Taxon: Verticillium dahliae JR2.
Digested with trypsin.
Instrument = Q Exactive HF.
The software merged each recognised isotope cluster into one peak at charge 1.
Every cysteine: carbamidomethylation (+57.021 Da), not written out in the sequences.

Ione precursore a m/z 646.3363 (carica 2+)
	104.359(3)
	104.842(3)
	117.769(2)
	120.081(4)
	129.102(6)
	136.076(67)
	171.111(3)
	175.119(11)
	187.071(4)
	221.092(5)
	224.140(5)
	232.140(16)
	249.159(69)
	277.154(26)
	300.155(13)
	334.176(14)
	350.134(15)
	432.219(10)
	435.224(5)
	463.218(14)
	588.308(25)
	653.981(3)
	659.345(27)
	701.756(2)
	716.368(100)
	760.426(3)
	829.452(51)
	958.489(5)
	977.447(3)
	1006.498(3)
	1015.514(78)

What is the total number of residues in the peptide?
13 residues.

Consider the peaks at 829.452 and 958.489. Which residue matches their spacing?
The gap amounts to 129.037; the matching residue is glutamate (E) at residue mass 129.043.

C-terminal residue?
Arginine (R)

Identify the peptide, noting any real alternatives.
LYGEIGAGVAEGR (firm)

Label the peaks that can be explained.
136.08 imm Y, 171.11 int. IG, 175.12 y(1), 187.07 int. GE, 221.09 int. YG, 232.14 y(2), 249.16 a(2), 277.15 b(2), 300.16 int. GEI, 334.18 b(3), 350.13 int. YGE, 432.22 y(4), 435.22 a(4), 463.22 b(4), 588.31 y(6), 659.35 y(7), 716.37 y(8), 829.45 y(9), 958.49 y(10), 1015.51 y(11)

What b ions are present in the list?
b2, b3 and b4.

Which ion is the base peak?
For m/z 716.368, the assignment is y(8): the last 8 residues (GAGVAEGR), charge 1+.

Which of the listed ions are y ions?
y1, y2, y4, y6, y7, y8, y9, y10 and y11.

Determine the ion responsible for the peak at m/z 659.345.
m/z 659.345, ion y(7), the last 7 residues (AGVAEGR), charge 1+.